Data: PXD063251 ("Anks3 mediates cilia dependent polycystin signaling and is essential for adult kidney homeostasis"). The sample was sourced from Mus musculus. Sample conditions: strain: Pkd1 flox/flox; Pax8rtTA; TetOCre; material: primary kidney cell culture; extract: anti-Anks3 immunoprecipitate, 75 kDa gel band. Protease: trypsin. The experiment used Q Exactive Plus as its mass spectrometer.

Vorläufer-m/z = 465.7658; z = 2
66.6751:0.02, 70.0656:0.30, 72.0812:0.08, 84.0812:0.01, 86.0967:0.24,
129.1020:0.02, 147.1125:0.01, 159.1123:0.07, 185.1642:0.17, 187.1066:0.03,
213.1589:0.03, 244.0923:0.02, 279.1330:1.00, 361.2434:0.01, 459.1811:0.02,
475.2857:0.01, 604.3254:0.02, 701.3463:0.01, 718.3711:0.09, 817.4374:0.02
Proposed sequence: LVNENTLK, 0.98
Modified residues: none
Formula: C40H71N11O14
Theoretical neutral mass: 929.5182 Da
Precursor error: -1.2 ppm
Explained intensity: 34%
Protein match: ATP-dependent RNA helicase DDX18 (Ddx18, Q8K363)
Protein positions: 175-182
Protein's organism: Mus musculus
Precursor neutral mass: 929.517 Da
Identified fragments:
147.1125: y(1) +K
361.2434: y(3) +TL
475.2857: y(4) +N
604.3254: y(5) +E
718.3711: y(6) +N
817.4374: y(7) +V
213.1589: b(2) +LV
129.1020: y(1)-H2O
701.3463: y(6)-NH3
185.1642: a(2)
459.1811: int NENT
72.0812: imm. V
84.0812: imm. K-NH3
86.0967: imm. L/I